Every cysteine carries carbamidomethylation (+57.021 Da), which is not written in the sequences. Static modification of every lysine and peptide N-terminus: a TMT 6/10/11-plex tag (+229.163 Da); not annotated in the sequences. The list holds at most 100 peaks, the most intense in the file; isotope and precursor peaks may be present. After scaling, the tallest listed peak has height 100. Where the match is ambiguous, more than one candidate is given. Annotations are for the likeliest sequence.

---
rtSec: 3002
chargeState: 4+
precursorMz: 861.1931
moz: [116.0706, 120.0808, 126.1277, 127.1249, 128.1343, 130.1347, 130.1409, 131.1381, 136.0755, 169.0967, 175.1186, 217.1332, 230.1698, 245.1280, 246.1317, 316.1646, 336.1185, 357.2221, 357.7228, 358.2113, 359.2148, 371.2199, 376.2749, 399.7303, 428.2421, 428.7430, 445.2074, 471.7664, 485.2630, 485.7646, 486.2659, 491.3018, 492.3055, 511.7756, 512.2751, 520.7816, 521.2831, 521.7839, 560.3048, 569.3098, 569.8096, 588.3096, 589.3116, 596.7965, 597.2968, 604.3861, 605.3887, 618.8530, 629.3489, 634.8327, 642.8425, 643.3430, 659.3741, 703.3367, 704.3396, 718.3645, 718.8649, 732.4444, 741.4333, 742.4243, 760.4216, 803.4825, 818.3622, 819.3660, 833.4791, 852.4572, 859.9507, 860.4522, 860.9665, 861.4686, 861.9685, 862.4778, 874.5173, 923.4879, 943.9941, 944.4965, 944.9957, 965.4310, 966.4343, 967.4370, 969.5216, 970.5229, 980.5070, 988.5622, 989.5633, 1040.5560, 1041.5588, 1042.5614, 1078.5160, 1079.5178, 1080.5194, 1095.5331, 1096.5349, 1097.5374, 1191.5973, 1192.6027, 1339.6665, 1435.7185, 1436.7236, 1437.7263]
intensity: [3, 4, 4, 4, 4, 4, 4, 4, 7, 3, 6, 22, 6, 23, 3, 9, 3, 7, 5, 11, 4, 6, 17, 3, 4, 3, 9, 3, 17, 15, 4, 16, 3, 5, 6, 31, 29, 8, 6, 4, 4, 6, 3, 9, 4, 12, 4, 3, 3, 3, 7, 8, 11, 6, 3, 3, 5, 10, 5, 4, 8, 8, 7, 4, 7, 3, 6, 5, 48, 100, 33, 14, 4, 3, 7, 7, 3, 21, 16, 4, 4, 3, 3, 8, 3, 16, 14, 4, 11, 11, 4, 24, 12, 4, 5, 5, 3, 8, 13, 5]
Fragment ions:
y1 376.27
y2 491.30
y3 604.39
y4 732.44
y5 803.48
y6 874.52
y7 988.56
b4 560.30
b5 659.37
b6 760.42
b7 923.49
b8 980.51
b9 1095.53
y4-NH3++ 358.21
int. PFA 316.16
int. YGD 336.12
int. PFAE 445.21
immonium F 120.08
immonium Y 136.08
tag ion 230.17
reporter 126.13
reporter 127.12
reporter 128.13
reporter 130.13
reporter 130.14
reporter 131.14
y2 iso1 492.31
y3 iso1 605.39
y7 iso1 989.56
b9 iso1 1096.53
b9 iso2 1097.54
Plausible peptides:
1. GMAAVTYGDPFAEPAPSM(+15.99)SSQINAAQLDK (confidence 85%)
PTMs: oxidation on M18; Elemental formula: C144[13C]8H239N35[15N]2O49S2; Explained intensity: 25%; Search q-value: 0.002

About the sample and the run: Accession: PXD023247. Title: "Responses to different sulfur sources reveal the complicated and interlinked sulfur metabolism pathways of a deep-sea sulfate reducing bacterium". Source organism: Oceanidesulfovibrio marinus. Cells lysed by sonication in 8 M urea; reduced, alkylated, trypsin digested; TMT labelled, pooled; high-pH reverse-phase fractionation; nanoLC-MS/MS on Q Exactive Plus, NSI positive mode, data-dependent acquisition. Conditions of this sample: run type: fraction series; strain: CS1; material: cells. Digestion: trypsin. Instrument and fragmentation method: Q Exactive Plus, HCD.